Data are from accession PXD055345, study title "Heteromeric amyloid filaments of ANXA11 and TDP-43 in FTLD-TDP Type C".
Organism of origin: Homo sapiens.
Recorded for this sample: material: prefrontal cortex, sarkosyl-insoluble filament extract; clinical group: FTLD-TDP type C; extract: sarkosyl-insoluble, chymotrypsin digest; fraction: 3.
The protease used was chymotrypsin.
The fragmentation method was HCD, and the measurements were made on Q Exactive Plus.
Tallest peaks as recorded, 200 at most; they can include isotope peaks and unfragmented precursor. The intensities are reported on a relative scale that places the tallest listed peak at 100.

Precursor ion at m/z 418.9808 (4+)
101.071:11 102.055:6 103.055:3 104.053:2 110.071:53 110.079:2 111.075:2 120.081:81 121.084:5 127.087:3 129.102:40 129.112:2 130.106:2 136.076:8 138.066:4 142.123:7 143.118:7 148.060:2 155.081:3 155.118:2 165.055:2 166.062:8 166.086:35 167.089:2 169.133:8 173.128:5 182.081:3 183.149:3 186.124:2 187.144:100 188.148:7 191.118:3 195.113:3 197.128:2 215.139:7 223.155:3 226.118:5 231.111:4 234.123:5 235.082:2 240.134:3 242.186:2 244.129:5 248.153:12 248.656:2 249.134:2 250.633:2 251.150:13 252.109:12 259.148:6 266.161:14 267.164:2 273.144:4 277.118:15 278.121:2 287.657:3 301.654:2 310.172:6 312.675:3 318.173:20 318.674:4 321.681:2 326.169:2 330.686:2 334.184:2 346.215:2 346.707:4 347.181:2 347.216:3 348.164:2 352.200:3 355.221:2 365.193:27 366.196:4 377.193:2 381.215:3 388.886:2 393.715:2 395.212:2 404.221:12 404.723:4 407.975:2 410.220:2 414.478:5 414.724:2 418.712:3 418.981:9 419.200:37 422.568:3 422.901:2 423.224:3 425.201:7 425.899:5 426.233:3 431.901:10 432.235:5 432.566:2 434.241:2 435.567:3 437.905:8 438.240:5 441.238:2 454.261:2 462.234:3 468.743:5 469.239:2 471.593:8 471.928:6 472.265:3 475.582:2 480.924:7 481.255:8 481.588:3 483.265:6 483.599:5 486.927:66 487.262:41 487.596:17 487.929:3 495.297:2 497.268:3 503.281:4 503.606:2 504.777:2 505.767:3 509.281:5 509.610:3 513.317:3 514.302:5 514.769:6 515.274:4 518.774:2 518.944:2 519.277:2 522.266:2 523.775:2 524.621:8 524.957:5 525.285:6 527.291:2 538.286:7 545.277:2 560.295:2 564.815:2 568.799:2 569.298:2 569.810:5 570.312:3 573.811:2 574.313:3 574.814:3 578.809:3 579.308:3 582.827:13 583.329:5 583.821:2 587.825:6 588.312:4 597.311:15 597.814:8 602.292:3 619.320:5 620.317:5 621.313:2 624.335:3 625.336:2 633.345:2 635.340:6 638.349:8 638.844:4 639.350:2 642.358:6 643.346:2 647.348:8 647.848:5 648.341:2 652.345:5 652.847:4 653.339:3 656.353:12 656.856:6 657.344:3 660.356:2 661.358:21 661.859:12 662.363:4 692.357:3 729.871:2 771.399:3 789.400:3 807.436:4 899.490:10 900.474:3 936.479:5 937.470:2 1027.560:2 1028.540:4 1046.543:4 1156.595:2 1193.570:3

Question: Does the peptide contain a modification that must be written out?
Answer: No modification to report.

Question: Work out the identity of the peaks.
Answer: 102.055 -> imm(E) | 110.071 -> imm(H) | 111.075 -> imm(H) M+1 | 120.081 -> imm(F) | 121.084 -> imm(F) M+1 | 129.112 -> imm(R) | 166.086 -> y1 | 167.089 -> y1 M+1 | 186.124 -> internal KG | 187.144 -> a2 | 188.148 -> a2 M+1 | 197.128 -> b2-18 | 215.139 -> b2 | 223.155 -> internal IH-28 | 242.186 -> internal LK | 251.150 -> internal IH | 266.161 -> internal HK | 267.164 -> internal HK M+1 | 277.118 -> y2-18 | 278.121 -> y2-18 M+1 | 312.675 -> b6^2 | 334.184 -> b3-18 | 346.707 -> y5^2 | 352.200 -> b3 | 395.212 -> y6-18^2 | 404.221 -> y6^2 | 404.723 -> y6^2 M+1 | 414.478 -> p-18^4 | 414.724 -> p-17^4 | 418.981 -> p^4 | 423.224 -> y3 | 441.238 -> y11^3 | 468.743 -> y7^2 | 486.927 -> y12^3 | 487.262 -> y12^3 M+1 | 487.596 -> y12^3 M+2 | 487.929 -> y12^3 M+3 | 503.281 -> b13^3 | 513.317 -> internal DRLK | 524.621 -> y13^3 | 524.957 -> y13^3 M+1 | 525.285 -> y8^2 | 560.295 -> b10-18^2 | 568.799 -> y9^2 | 569.298 -> b10^2 | 597.311 -> y10^2 | 597.814 -> y10^2 M+1 | 661.358 -> y11^2 | 661.859 -> y11^2 M+1 | 662.363 -> y11^2 M+2 | 807.436 -> y6 | 936.479 -> y7

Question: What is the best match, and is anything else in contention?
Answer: TIHKGSIEDRLKEF - 99%